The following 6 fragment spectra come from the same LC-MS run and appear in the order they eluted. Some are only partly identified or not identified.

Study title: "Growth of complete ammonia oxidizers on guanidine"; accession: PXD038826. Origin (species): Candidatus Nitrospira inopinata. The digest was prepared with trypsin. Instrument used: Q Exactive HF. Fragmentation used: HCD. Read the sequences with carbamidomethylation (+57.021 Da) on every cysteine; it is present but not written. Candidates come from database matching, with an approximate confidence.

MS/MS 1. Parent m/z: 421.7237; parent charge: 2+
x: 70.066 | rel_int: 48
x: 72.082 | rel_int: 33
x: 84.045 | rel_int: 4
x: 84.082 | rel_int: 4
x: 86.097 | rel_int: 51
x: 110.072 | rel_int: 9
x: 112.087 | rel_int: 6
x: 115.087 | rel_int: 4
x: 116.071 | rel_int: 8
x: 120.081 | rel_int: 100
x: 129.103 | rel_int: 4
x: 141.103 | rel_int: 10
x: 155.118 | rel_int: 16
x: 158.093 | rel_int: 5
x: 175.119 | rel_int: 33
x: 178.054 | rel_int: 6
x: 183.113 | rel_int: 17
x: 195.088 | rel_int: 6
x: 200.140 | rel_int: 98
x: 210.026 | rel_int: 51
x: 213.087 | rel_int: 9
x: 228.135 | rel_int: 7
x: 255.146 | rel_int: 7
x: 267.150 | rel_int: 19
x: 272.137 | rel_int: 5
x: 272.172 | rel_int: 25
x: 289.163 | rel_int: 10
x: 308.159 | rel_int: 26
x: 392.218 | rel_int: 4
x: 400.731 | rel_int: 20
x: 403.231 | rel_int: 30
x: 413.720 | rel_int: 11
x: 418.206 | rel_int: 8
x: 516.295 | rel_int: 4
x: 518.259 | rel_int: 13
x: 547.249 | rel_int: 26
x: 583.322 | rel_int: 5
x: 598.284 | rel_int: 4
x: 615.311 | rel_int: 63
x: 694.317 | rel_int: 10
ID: NIPDVER (prob. 65%)
Neutral mass: 841.433 Da
Fragment annotation:
  200.140 a2
  615.311 y5
  86.097 imm. L/I
  70.066 imm. P
  175.119 y1
  72.082 imm. V
  403.231 y3
  308.159 y5++
  518.259 y4
  213.087 internal PD
  228.135 b2
  112.087 imm. R-NH3
  158.093 y1-NH3
  598.284 y5-NH3
  84.045 imm. E-H2O

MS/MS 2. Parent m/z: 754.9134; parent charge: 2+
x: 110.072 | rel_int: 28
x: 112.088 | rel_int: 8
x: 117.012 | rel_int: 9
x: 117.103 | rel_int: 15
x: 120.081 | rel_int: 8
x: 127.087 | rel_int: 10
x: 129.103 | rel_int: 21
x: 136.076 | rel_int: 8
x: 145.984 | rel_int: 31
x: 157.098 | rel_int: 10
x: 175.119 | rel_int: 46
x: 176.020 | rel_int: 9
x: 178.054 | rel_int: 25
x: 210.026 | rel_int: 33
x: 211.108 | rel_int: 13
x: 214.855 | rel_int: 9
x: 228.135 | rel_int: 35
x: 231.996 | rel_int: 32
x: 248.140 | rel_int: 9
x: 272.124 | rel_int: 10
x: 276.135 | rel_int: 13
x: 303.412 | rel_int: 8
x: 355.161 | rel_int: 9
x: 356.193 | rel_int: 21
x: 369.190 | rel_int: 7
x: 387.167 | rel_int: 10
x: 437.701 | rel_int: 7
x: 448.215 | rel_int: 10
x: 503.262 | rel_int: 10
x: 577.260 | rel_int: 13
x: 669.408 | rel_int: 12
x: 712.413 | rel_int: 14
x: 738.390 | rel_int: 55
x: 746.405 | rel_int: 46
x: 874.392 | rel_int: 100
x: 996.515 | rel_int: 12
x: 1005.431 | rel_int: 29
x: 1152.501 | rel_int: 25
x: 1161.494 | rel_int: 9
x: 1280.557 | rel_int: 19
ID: REEINVSPAPLAGR (prob. 50%)
Neutral mass: 1507.812 Da
Fragment annotation:
  175.119 y1
  746.405 parent-NH3++
  996.515 b9
  112.088 imm. R-NH3

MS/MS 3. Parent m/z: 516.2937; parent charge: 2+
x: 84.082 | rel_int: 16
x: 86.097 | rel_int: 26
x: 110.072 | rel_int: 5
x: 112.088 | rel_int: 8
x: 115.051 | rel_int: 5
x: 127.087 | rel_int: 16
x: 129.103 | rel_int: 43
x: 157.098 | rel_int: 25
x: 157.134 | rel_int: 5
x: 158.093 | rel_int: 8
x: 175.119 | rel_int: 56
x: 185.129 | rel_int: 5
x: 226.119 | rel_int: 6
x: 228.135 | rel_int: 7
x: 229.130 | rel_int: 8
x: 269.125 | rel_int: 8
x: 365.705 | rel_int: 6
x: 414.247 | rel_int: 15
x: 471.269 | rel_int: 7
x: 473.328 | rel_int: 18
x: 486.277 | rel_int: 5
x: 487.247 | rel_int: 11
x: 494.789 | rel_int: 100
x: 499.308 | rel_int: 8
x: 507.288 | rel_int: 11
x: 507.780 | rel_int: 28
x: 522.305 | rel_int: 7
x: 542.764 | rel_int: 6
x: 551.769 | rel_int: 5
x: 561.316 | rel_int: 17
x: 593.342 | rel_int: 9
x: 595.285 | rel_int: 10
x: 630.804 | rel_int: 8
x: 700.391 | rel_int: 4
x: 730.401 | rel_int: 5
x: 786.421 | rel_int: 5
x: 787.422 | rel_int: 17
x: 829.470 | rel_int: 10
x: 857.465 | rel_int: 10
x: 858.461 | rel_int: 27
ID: RVGTGMIAAR (prob. 60%)
Neutral mass: 1030.573 Da
Fragment annotation:
  175.119 y1
  507.780 parent-NH3++
  858.461 y9-NH3
  86.097 imm. L/I
  561.316 y5
  414.247 b4
  507.288 parent-H2O++
  857.465 b9
  829.470 a9
  158.093 y1-NH3
  112.088 imm. R-NH3
  229.130 y2-NH3
  471.269 b5
  786.421 b8

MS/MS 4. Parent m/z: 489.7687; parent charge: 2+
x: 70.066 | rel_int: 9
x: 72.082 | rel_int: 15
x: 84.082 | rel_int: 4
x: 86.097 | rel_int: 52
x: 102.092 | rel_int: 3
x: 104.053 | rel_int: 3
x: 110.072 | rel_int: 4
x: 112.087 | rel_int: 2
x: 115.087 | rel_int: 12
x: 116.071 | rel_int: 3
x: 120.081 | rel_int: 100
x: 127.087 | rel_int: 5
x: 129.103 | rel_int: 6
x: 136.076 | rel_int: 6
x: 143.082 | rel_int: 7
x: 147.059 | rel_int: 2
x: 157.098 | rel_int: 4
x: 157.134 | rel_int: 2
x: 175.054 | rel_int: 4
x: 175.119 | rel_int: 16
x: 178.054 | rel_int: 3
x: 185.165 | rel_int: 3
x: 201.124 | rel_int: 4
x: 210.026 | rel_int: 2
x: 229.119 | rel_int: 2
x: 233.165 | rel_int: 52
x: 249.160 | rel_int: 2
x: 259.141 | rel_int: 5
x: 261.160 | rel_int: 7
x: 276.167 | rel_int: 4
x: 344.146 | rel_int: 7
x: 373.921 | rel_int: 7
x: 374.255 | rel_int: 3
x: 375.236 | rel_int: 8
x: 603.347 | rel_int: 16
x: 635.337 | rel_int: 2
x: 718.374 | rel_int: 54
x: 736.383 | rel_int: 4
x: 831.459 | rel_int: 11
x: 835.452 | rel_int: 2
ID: FLDDLVTR (prob. 95%)
Modified residues: none | Molecular formula: C44H71N11O14 | Matched intensity: 78% | Backbone bonds with an ion: 6 of 7 | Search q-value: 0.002 | From protein: peptidylprolyl isomerase (NITINOP_1468, A0A0S4KVQ5) | Position in protein: 91-98 | Neutral mass: 977.523 Da
Fragment annotation:
  120.081 imm. F
  718.374 y6
  233.165 a2
  86.097 imm. L/I
  175.119 y1
  603.347 y5
  72.082 imm. V
  831.459 y7
  375.236 y3
  344.146 internal LDD
  261.160 b2
  259.141 y2-NH3
  276.167 y2
  201.124 internal VT
  229.119 internal LD
  112.087 imm. R-NH3

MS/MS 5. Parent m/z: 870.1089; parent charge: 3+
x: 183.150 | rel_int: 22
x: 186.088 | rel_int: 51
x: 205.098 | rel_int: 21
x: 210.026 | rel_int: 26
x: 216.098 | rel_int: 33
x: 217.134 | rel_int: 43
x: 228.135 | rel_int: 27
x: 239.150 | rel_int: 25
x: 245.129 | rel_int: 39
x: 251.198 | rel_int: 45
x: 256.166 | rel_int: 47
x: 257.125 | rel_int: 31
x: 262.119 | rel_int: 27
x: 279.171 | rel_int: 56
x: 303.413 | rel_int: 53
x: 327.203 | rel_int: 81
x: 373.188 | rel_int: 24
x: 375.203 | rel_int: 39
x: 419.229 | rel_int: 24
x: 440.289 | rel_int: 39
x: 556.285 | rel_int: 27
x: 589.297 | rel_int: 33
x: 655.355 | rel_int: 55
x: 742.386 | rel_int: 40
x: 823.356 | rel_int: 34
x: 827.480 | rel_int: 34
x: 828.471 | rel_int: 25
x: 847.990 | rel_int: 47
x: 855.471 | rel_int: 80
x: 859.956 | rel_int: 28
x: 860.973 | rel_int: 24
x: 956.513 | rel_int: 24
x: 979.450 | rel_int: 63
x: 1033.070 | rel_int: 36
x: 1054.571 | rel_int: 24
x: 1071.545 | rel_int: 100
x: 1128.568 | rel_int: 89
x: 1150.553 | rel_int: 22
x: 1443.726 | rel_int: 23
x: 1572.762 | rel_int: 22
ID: unidentified
Neutral mass: 2607.305 Da

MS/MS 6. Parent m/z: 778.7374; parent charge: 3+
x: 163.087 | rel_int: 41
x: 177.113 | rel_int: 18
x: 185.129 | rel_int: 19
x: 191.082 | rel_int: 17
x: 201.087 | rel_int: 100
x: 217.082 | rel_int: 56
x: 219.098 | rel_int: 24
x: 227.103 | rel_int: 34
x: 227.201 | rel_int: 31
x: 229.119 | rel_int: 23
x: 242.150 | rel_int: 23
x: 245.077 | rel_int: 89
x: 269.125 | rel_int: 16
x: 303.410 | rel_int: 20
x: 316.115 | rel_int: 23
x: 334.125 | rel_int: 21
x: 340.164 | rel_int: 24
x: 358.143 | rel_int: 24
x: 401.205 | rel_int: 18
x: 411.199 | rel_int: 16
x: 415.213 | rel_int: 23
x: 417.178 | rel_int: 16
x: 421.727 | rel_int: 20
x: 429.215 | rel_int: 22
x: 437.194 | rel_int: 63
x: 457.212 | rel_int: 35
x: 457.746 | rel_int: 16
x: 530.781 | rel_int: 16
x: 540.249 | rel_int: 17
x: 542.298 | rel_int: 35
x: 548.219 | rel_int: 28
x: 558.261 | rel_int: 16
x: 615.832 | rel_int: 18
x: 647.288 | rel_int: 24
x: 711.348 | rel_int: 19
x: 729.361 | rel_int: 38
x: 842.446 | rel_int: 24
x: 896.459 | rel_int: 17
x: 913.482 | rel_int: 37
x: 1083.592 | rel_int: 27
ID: unknown
Neutral mass: 2333.190 Da